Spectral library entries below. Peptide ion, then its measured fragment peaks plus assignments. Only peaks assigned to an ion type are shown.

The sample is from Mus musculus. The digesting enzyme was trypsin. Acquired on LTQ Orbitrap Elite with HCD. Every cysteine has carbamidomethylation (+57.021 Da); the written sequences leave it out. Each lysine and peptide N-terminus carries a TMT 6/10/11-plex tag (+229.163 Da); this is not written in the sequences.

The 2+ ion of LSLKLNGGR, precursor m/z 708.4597
112.09 102 Imm-R-NH3
158.09 41 y1-NH3
175.12 202 y1
230.17 999 whole tag
289.16 40 y3
315.26 129 a1
343.26 103 b1
386.18 51 y4-NH3
403.20 39 y4
430.29 100 b2
516.29 37 y5
537.33 52 y8(2+)
543.37 59 b3
564.38 31 b6(2+)
699.45 61 precursor-H2O(2+)
699.95 267 precursor-NH3(2+)
873.54 45 y6
986.62 33 y7
1056.63 57 y8-NH3
1073.66 129 y8
ID confidence: high